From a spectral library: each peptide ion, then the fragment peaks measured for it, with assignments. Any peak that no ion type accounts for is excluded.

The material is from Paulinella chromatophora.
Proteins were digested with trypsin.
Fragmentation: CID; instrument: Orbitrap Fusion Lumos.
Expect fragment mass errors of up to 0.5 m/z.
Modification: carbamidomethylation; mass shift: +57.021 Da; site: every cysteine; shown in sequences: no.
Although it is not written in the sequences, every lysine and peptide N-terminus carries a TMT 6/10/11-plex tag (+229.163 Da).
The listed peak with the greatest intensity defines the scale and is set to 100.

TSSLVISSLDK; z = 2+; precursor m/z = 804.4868
331.24	12	b1
376.30	100	y1
418.19	8	b2
477.28	14	a3
487.15	9	b3-H2O or y7-H2O^2
491.13	6	y2
505.20	11	b3
600.35	6	b4-H2O
604.44	15	y3
618.55	53	b4
691.36	11	y4
717.38	53	b5
718.31	9	b5 M+1
778.33	61	y5
795.41	55	parent-H2O^2
830.53	38	b6
831.35	9	b6 M+1
891.38	31	y6
892.20	18	y6 M+1
917.55	21	b7
986.47	18	b8-H2O
990.76	14	y7
1004.74	14	b8
1005.72	7	b8 M+1
1103.78	17	y8
1232.71	86	b10
1233.80	24	b10 M+1
1277.72	12	y10
Certainty: 0.99

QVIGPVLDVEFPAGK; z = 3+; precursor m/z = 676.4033
301.34	31	y4^2
374.73	15	y5^2
376.22	7	y1
377.10	1	y1 M+1
433.28	19	y2
434.33	3	y2 M+1
457.25	10	b2
458.15	2	b2 M+1
468.77	3	b7^2
504.28	12	y3
505.23	5	y3 M+1
526.57	13	b8^2
570.35	12	b3
571.38	5	b3 M+1
576.09	38	b9^2
601.36	100	y4
602.44	40	y4 M+1
627.32	3	b4
640.84	38	b10^2
714.23	69	b11^2
748.43	12	y5
749.47	6	y5 M+1
823.39	9	b6
877.44	9	y6
878.45	5	y6 M+1
936.50	10	b7
937.48	8	b7 M+1
1051.54	6	b8
1052.39	2	b8 M+1
1150.72	4	b9
1151.60	3	b9 M+1
1279.65	8	b10
1280.80	8	b10 M+1
1426.69	8	b11
Certainty: 0.99

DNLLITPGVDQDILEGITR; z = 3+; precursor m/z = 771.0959
276.22	16	y2
389.21	3	y3
446.33	23	y4
447.17	7	y4 M+1
450.41	22	b6^2
572.33	6	b3
575.21	15	y5
685.37	12	b4
686.32	6	b4 M+1
688.35	12	y6
707.18	100	y13^2
757.38	12	y14^2
798.45	53	b5
799.49	26	b5 M+1
801.46	6	y7
802.30	2	y7 M+1
812.34	6	b13^2
869.21	8	b14^2
898.39	2	y8-H2O
899.48	69	b6
900.65	39	b6 M+1
916.42	5	y8
917.42	2	y8 M+1
933.91	9	b15^2
1053.55	3	b8
1069.56	13	b18^2
1152.54	2	b9
1159.60	9	y10
1160.48	4	y10 M+1
1412.69	9	y13
Certainty: 0.99

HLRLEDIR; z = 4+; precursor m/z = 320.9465
175.24	18	y1
184.21	50	b1^2
288.24	100	y2
293.65	38	b5^3
332.01	77	b6^3
339.30	3	a1
367.26	27	b1
368.23	4	b1 M+1
401.43	18	y6^2
403.23	15	y3
404.27	3	y3 M+1
439.96	24	b5^2
448.89	14	y7-H2O^2
458.02	57	y7^2
480.31	3	b2
481.27	1	b2 M+1
497.50	27	b6^2
514.30	11	y4-H2O
515.26	2	y4-H2O M+1
Certainty: 0.99

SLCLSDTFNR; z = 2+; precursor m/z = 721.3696
272.20	4	y2-NH3
317.23	6	b1
402.14	4	a2
430.38	7	b2
436.22	2	y3
519.23	2	y4-H2O
520.26	5	y4-NH3
537.30	93	y4
538.28	12	y4 M+1
590.28	10	b3
652.32	3	y5
703.42	13	b4
704.56	5	b4 M+1
712.28	24	parent-H2O^2
739.30	6	y6
790.42	7	b5
791.53	1	b5 M+1
852.40	5	y7
853.35	2	y7 M+1
887.37	3	b6-H2O
888.32	1	b6-H2O M+1
905.37	100	b6
988.48	3	b7-H2O
1006.48	10	b7
1007.64	1	b7 M+1
1012.37	11	y8
1013.21	4	y8 M+1
1125.50	9	y9
1126.52	2	y9 M+1
1153.46	6	b8
1154.33	1	b8 M+1
1267.56	8	b9
1268.43	2	b9 M+1
Certainty: 0.99